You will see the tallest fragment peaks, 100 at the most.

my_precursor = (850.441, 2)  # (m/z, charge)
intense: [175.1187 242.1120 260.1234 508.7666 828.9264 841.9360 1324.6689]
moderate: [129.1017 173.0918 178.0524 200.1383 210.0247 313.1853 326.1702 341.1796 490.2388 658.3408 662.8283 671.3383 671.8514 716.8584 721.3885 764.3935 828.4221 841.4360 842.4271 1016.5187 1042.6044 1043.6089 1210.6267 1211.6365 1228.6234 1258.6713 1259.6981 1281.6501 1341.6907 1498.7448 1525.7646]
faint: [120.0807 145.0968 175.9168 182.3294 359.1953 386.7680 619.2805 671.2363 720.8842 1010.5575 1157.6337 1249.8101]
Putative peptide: TASVPLDAVRAEWER
Assignment confidence: very high, 99%
Close rivals: none
Theoretical neutral mass: 1698.8689 Da
Explained intensity: 65%
Bond coverage: 8 of 14
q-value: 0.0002
Protein match: Large ribosomal subunit protein mL38 (MRPL38, Q96DV4)
Precursor neutral mass: 1698.867 Da
Ions assigned:
a2 145.0968
b2 173.0918
y1 175.1187
b3-H2O 242.1120
b3 260.1234
int. PLD 326.1702
b4-H2O 341.1796
b4 359.1953
y3 490.2388
y8²⁺ 508.7666
y4 619.2805
y11-NH3²⁺ 662.8283
y11²⁺ 671.3383
y12²⁺ 720.8842
y12²⁺ 13C 721.3885
y13²⁺ 764.3935
y6-H2O 828.4221
p-H2O²⁺ 841.4360
p-NH3²⁺ 841.9360
b10 1010.5575
y8 1016.5187
b12 1210.6267
b12 13C 1211.6365
y11-NH3 1324.6689
y11 1341.6907
b14 1525.7646

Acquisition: The study's record names Homo sapiens and Mus musculus. Digested with trypsin. The mass spectrometer was Q Exactive.